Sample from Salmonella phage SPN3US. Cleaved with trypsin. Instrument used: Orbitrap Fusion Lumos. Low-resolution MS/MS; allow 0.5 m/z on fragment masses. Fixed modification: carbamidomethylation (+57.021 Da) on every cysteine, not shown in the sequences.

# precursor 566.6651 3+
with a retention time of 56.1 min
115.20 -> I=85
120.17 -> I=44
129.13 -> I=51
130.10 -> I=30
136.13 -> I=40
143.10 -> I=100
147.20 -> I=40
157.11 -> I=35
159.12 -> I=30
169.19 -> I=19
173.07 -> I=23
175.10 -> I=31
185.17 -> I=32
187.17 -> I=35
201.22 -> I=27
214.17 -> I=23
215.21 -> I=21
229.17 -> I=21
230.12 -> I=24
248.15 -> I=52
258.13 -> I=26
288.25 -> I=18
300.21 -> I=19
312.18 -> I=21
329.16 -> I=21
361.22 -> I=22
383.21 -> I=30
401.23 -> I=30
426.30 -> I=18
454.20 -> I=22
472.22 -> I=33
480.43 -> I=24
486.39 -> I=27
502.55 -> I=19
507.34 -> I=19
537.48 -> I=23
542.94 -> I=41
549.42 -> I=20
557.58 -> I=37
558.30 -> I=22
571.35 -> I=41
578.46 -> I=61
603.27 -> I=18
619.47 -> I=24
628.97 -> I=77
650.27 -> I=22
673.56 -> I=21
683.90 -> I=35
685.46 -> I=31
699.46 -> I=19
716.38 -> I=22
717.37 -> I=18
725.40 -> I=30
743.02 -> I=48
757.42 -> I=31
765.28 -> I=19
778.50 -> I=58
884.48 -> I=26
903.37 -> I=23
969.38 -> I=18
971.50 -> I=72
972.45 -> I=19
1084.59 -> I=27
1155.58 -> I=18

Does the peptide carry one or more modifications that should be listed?
No, there is none to report.

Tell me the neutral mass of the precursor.
Mass (neutral) 1696.973 Da, computed as (m/z − 1.00728) × 3.

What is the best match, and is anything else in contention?
AAADLTAISGQKPLITK
Probability: 0.99

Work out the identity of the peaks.
y(1) 147.20
y(2) 248.15
y(3) 361.22
y(5) 571.35
y(6) 699.46
y(8) 884.48
y(9) 971.50
y(9)^2 486.39
y(10) 1084.59
y(10)^2 542.94
y(11) 1155.58
y(11)^2 578.46
y(12)^2 628.97
y(13)^2 685.46
y(14)^2 743.02
y(15)^2 778.50
b(2) 143.10
b(3) 214.17
b(4) 329.16
y(1)-H2O 129.13
y(2)-H2O 230.12
a(2) 115.20
y(9) M+1 972.45

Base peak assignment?
m/z 143.10, ion b(2), the first 2 residues (AA), charge 1+.